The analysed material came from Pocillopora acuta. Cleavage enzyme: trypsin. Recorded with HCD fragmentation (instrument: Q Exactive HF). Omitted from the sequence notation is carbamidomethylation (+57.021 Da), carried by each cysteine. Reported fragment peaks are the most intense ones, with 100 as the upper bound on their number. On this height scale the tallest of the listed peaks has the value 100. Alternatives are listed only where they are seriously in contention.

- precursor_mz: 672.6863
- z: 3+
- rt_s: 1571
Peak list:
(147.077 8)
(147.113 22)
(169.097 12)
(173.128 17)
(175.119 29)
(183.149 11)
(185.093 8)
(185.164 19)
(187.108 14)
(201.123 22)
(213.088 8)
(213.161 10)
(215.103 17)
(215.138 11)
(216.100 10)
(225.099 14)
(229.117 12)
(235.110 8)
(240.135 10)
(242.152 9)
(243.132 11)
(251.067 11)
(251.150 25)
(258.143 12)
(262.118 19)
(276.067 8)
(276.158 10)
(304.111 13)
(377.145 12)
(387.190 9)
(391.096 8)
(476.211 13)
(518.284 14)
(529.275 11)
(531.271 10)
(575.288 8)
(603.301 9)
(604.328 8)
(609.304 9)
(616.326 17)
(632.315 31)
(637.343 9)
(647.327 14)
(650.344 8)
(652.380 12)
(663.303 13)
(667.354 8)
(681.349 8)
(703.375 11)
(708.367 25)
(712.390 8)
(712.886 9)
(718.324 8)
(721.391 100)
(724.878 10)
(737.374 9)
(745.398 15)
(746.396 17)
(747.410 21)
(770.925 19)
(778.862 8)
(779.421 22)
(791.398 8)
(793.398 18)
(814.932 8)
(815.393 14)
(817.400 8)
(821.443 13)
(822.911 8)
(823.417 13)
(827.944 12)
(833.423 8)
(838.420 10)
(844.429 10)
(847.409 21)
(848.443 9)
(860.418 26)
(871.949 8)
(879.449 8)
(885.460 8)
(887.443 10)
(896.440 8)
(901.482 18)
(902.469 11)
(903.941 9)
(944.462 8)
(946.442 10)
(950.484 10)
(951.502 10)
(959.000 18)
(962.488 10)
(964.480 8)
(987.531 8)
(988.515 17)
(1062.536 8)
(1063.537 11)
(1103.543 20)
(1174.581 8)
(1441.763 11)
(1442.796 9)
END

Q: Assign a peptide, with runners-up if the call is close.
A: VDFNVPLKDKDITNNQR
Confidence: 99%

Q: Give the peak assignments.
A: 175.119 is y1, 187.108 is a2, 215.103 is b2, 377.145 is DFN internal, 476.211 is b4, 531.271 is y4, 575.288 is b5, 616.326 is y10 2+, 632.315 is y5, 712.390 is y12-H2O 2+, 712.886 is y12-NH3 2+, 721.391 is y12 2+, 745.398 is y6, 770.925 is y13 2+, 827.944 is y14 2+, 848.443 is b15-H2O 2+, 860.418 is y7, 901.482 is y15 2+, 950.484 is y16-NH3 2+, 959.000 is y16 2+, 988.515 is y8, 1103.543 is y9, 1441.763 is y12
Probable co-eluting peptide: IHQTVEIETNTVEIEEK, charge 3, m/z 671.34; its peaks: 147.113 is y1, 251.150 is b2, 276.158 is y2, 518.284 is y4, 647.327 is y5, 708.367 is b6, 746.396 is y6, 1062.536 is y9